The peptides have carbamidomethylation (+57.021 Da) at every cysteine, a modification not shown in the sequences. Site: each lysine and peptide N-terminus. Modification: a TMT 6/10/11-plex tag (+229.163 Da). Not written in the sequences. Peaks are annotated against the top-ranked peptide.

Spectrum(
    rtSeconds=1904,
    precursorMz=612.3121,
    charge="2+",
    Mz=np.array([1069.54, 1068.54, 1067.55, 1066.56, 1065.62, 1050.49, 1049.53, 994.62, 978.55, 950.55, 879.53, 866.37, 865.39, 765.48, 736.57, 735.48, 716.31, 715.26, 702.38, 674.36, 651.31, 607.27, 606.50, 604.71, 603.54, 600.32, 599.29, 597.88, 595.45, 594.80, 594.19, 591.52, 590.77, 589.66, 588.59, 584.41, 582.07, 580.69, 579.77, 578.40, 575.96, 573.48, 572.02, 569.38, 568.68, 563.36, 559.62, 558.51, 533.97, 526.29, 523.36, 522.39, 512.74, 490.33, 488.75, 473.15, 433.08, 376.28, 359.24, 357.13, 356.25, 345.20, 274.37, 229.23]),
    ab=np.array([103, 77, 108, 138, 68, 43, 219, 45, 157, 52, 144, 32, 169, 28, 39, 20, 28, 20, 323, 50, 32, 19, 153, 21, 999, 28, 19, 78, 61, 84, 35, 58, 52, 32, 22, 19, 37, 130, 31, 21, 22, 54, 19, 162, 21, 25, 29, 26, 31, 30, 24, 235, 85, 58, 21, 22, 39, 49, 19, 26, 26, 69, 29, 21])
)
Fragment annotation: 229.23 (y2-NH3), 345.20 (b1), 359.24 (y3), 522.39 (y4), 523.36 (y4 M+1), 573.48 (b3), 603.54 (prec-H2O(2+)), 651.31 (y5), 674.36 (a4), 702.38 (b4), 765.48 (y6), 865.39 (b5), 866.37 (b5 M+1), 879.53 (y7), 950.55 (a6), 978.55 (b6), 1049.53 (b7), 1050.49 (b7 M+1)
First choice: DNNEYIAR
Probability correct: 0.99
Modifications: only the fixed ones
Theoretical neutral mass: 1222.6145 Da
Precursor mass error: -4.0 ppm
Intensity explained: 54%
Bond coverage: 7 of 7
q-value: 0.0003
Order taken from the database: none

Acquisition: The analysed material came from Homo sapiens. Enzyme used for proteolysis: trypsin. Spectra were recorded on Orbitrap Fusion Lumos using CID fragmentation. Expect fragment mass errors of up to 0.5 m/z.